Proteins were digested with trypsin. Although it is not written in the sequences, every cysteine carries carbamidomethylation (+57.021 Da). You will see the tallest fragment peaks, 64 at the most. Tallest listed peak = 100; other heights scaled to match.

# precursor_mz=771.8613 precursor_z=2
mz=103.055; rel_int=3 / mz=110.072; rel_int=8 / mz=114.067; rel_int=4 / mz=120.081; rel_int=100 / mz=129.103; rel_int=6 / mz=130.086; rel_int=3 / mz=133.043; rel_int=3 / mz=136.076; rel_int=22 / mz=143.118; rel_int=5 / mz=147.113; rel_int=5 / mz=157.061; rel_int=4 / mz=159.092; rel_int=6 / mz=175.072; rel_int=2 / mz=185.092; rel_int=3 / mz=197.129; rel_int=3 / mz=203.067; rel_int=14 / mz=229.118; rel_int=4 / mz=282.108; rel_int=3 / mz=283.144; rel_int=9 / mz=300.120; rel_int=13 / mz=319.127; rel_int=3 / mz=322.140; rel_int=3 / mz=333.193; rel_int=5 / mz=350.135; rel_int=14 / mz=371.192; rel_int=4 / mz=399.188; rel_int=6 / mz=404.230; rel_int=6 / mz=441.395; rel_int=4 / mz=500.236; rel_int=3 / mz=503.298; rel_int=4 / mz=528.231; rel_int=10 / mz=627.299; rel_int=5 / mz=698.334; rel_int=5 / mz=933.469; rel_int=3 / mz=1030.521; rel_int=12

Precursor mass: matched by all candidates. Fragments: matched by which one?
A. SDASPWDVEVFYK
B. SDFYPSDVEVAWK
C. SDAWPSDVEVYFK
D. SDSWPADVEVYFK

B = SDFYPSDVEVAWK.

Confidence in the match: 0.99
Ions assigned: y(1) (147.113), y(2) (333.193), y(3) (404.230), y(4) (503.298), y(8) (933.469), y(9) (1030.521), b(2) (203.067), b(3) (350.135), y(1)-18 (129.103), y(1)-17 (130.086), a(2) (175.072), a(3) (322.140), internal PS (185.092), internal VE (229.118), internal PSD-18 (282.108), internal PSD (300.120), internal PSDV (399.188), internal PSDVE (528.231), internal PSDVEV (627.299), immonium F (120.081), immonium Y (136.076), immonium W (159.092)